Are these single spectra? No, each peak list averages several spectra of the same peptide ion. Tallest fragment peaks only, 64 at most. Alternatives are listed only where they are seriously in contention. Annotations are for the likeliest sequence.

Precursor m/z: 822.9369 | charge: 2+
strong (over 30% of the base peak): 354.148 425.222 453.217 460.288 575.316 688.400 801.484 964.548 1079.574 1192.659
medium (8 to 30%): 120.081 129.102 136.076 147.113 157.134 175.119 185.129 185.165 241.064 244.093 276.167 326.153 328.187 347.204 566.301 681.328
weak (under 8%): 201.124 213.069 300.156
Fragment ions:
175.12,y1 +R
276.17,y2 +T
347.20,y3 +A
460.29,y4 +L
575.32,y5 +D
688.40,y6 +I
801.48,y7 +L
964.55,y8 +Y
1079.57,y9 +D
1192.66,y10 +I
241.06,b2 +C[Pyro-carbamidomethyl]P
354.15,b3 +L
453.22,b4 +V
566.30,b5 +I
681.33,b6 +D
213.07,a2
326.15,a3
425.22,a4
157.13,int. LA-CO
185.13,int. LA
300.16,int. DLA
328.19,int. VID
136.08,immonium Y
Plausible peptides: {"C[Pyro-carbamidomethyl]PLVIDYLIDLATR": "99%"}
Explained intensity: 91%
Bond coverage: 12 of 13
Source protein: Bifunctional protein PutA (putA, P09546)
Species: Escherichia coli
Residues the ladder does not order: C1-P2

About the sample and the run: Taxonomy: Escherichia coli. Ion dissociation was performed by HCD.